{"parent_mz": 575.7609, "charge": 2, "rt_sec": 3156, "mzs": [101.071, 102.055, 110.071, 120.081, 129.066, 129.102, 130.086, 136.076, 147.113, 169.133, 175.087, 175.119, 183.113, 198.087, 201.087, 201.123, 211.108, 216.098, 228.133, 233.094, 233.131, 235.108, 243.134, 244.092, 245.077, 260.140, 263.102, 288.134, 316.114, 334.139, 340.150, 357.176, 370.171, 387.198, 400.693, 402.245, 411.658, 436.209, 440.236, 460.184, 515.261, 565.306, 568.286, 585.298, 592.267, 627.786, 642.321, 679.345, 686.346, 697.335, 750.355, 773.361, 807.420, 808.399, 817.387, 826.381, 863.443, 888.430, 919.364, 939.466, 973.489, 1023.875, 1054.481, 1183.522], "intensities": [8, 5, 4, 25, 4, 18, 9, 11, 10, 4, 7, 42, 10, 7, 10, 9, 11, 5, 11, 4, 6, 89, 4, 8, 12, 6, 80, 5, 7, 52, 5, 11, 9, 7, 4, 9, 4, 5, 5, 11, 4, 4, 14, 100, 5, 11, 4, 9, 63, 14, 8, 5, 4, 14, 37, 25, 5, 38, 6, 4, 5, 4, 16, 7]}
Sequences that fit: {"DFAMTPTPDR": "99%"}
Calculated mass: 1149.5125 Da | Share of listed intensity explained: 57% | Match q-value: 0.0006 | Protein's organism: Drosophila melanogaster | Neutral mass: 1149.507 Da
Peak annotations:
120.081  imm(F)
175.119  y1
233.094  int(MT)
235.108  a2
263.102  b2
334.139  b3
370.171  y3-NH3
387.198  y3
585.298  y5
686.346  y6
817.387  y7
888.430  y8
Likely also present: LNELAEDIEEQQHR/3 at m/z 575.28, with b2 228.133, b3 357.176, y3 440.236, y5 697.335, y6 826.381, y7 939.466

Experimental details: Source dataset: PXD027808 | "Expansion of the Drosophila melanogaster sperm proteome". The biological material was derived from Drosophila melanogaster. Recorded for this sample: strain: w1118; material: sperm from seminal vesicles; time: 7 days old; medium: cornmeal medium. The proteins had been digested by trypsin. The data come from Q Exactive.